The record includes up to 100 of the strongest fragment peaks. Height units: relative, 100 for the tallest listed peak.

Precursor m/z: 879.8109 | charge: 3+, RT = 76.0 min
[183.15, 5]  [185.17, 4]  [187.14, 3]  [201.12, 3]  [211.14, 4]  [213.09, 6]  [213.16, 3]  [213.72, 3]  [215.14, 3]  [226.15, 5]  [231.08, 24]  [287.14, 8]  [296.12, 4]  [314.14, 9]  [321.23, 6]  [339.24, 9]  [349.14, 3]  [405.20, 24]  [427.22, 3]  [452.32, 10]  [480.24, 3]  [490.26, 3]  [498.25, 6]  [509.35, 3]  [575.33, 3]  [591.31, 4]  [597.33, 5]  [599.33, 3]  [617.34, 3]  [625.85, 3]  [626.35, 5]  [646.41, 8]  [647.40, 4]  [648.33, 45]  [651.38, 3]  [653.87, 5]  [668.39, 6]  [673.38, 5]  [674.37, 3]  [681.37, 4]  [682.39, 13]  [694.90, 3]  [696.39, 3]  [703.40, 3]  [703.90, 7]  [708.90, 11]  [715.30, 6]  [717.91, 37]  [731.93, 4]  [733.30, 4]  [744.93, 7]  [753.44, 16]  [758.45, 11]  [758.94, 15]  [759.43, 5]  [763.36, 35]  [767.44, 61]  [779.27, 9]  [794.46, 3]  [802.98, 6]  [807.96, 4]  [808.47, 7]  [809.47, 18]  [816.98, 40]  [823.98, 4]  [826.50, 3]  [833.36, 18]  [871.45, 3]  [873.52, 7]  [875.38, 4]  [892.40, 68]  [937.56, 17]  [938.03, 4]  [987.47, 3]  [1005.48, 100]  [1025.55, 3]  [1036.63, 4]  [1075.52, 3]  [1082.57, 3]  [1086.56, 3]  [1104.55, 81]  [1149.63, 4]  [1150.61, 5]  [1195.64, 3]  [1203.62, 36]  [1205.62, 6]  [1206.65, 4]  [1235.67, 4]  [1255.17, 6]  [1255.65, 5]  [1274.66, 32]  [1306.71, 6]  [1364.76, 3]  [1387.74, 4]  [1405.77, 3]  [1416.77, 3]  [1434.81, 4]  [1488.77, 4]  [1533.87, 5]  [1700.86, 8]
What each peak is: y4 (490.26) | y5 (591.31) | y6 (648.33) | y7 (763.36) | y8 (892.40) | y9 (1005.48) | y10 (1104.55) | y11 (1203.62) | y12 (1274.66) | y13 (1387.74) | y16 (1700.86) | y22++ (1206.65) | y23++ (1255.17) | b2 (226.15) | b3 (339.24) | b4 (452.32) | b5 (509.35) | b6 (646.41) | b7 (809.47) | b8 (937.56) | b10++ (575.33) | b11++ (625.85) | b12++ (682.39) | b13 (1434.81) | b13++ (717.91) | b14 (1533.87) | b14++ (767.44) | b15++ (816.98) | b16++ (873.52) | y8-NH3 (875.38) | y9-H2O (987.47) | y10-H2O (1086.56) | b3-H2O (321.23) | b12-H2O++ (673.38) | b13-H2O++ (708.90) | b14-H2O++ (758.45) | b14-NH3++ (758.94) | b15-H2O++ (807.96) | b15-NH3++ (808.47) | int(PI-CO) (183.15) | int(VI-CO) (185.17) | int(TL-CO) (187.14) | int(SI) (201.12) | int(PI) (211.14) | int(PD) (213.09) | int(VI) (213.16) | int(TL) (215.14) | int(PDT-H2O) (296.12) | int(PDT) (314.14) | int(PDTL) (427.22) | int(PDTLA) (498.25) | int(PDTLAV) (597.33) | int(PILGHY) (681.37)
Shortlist:
#1 KPILGHYKPDTLAVVIEN[Deamidated]GTSIDR (prob. 99%)
Theoretical neutral mass: 2636.4174 Da | Mass error: -2.5 ppm | Matched intensity: 75% | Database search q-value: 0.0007 | Source protein: Protein FAM234A (Fam234a, G3HBS0) | Residues: 372-395 | Protein's organism: Cricetulus griseus | Observed mass: 2636.411 Da

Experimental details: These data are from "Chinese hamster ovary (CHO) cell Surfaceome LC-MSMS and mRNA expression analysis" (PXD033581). The sample was sourced from Cricetulus griseus. Sample details: strain: CHO cells; material: cells; extract: cell surface capture N-glycopeptides (biotin hydrazide, streptavidin, PNGaseF release). Proteins were cut into peptides with trypsin. Acquisition instrument: Q Exactive HF-X.